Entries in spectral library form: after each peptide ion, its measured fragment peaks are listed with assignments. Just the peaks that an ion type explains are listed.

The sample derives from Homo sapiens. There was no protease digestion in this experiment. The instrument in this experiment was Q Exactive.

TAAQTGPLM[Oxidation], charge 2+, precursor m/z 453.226
(145.0970,24) = a2,
(155.0816,3) = b2-H2O,
(159.0767,7) = TG internal,
(166.0532,100) = y1,
(173.0923,31) = b2,
(183.1487,7) = PL-CO internal,
(200.1021,5) = AQ internal,
(211.1439,6) = PL internal,
(226.1201,4) = b3-H2O,
(244.1300,12) = b3,
(256.1304,6) = TGP internal,
(279.1371,12) = y2,
(312.1904,9) = y3-CH4SO,
(369.2120,13) = y4-CH4SO,
(376.1896,28) = y3,
(433.2113,24) = y4,
(512.2474,6) = b6-H2O,
(530.2631,22) = b6,
(534.2611,16) = y5,
(722.3833,11) = b8-H2O
Estimated confidence: near certain, 99%

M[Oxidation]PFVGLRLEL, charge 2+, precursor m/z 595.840
(132.1020,5) = y1,
(181.0966,11) = b2-CH4SO,
(217.1010,4) = a2,
(245.0960,7) = b2,
(328.1650,6) = b3-CH4SO,
(392.1635,8) = b3,
(491.2331,4) = b4,
(522.3131,5) = y9^2,
(643.4147,5) = y5,
(700.4344,100) = y6,
(799.5040,65) = y7,
(946.5753,43) = y8,
(1043.6206,27) = y9
Estimated confidence: near certain, 99%

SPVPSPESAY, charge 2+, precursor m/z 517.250
(136.0756,62) = imm. Y,
(157.0973,6) = a2,
(182.0813,100) = y1,
(185.0921,15) = b2,
(253.1183,12) = y2,
(284.1605,16) = b3,
(296.1241,17) = SPE-H2O internal,
(314.1347,13) = SPE internal,
(385.1727,6) = PESA internal,
(411.1877,26) = PSPE internal,
(468.2462,20) = b5,
(498.2169,10) = PSPES internal,
(566.2451,12) = y5,
(569.2542,9) = PSPESA internal,
(694.3456,15) = b7,
(763.3619,56) = b8-H2O,
(781.3707,23) = b8,
(824.4193,7) = a9,
(852.4101,22) = b9
Estimated confidence: near certain, 99%

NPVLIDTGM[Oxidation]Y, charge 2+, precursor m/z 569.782
(136.0758,100) = imm. Y,
(182.0813,64) = y1,
(212.1028,11) = b2,
(265.1208,24) = y2-CH4SO,
(294.1458,11) = b3-NH3,
(311.1706,33) = b3,
(329.1161,8) = y2,
(407.2296,10) = b4-NH3,
(424.2557,28) = b4,
(537.3423,13) = b5,
(538.2115,14) = y5-CH4SO,
(651.3005,15) = y6-CH4SO,
(764.3812,25) = y7-CH4SO,
(792.4225,45) = b8-H2O,
(810.4424,12) = b8,
(957.4730,8) = b9
Estimated confidence: near certain, 99%